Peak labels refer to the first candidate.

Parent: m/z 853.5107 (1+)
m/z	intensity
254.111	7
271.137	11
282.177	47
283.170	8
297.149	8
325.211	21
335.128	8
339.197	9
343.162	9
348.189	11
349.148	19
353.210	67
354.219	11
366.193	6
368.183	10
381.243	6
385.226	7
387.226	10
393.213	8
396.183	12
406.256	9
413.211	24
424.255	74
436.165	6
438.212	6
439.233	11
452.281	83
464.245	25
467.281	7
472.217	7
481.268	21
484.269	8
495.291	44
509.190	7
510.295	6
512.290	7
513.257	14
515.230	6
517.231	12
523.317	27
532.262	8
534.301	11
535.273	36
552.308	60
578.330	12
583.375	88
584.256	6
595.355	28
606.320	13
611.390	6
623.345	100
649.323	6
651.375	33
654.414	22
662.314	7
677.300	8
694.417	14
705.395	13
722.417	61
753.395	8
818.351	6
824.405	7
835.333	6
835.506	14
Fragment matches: y(6) (583.375), y(7) +A (654.414), b(3) +AQA (271.137), b(4) +P (368.183), b(5) +I (481.268), b(6) +A (552.308), b(7) +A (623.345), b(8) +V (722.417), b(5)-NH3 (464.245), b(6)-H2O (534.301), b(6)-NH3 (535.273), b(7)-NH3 (606.320), b(8)-NH3 (705.395), a(7) (595.355), a(8) (694.417), parent-H2O (835.506), API internal (282.177), QAP internal (297.149), APIA internal (353.210), PIAAV internal (452.281), APIA internal isotope (354.219)
Top hit: AQAPIAAVL [0.99]
Calculated monoisotopic mass: 852.5069 Da
Share of listed intensity explained: 58%
Backbone bonds with an ion: 7 of 8
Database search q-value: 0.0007
Protein: TBC1 domain family member 10A (TBC1D10A, Q9BXI6)
Location: 198-206
Protein's organism: Homo sapiens
Observed mass: 852.503 Da

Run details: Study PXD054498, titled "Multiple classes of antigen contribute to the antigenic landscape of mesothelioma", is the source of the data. Sample: Homo sapiens. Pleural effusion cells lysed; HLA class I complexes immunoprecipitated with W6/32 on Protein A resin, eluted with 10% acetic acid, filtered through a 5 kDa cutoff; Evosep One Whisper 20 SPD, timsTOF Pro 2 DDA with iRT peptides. Experimental condition: material: pleural effusion cells; clinical group: epithelioid malignant pleural mesothelioma; extract: HLA class I peptides (W6/32 immunoprecipitation). The analysis was done without digesting the sample with a protease. Spectrometer: Bruker Daltonics timsTOF series.